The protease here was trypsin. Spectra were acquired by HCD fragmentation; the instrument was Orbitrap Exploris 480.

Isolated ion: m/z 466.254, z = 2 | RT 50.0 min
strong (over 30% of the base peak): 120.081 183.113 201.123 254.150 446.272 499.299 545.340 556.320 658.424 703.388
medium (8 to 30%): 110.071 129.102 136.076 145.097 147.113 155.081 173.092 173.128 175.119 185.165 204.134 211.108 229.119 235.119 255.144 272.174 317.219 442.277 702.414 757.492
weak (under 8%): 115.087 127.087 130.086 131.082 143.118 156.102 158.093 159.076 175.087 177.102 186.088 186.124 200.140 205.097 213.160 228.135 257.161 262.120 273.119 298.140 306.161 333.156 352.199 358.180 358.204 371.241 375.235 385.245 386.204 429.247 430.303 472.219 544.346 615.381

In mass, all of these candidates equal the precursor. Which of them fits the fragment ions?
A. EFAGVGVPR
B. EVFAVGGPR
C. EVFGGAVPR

C

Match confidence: confident, 99%
Marked peaks:
120.08 → immonium F
158.09 → y1-NH3
175.12 → y1
177.10 → internal-FG-CO
186.09 → internal-GGA
201.12 → a2
205.10 → internal-FG
211.11 → b2-H2O
228.14 → internal-GAV
229.12 → b2
255.14 → y2-NH3
262.12 → internal-FGG
272.17 → y2
333.16 → internal-FGGA
352.20 → y7++
358.18 → b3-H2O
371.24 → y3
442.28 → y4
472.22 → b5-H2O
499.30 → y5
556.32 → y6
703.39 → y7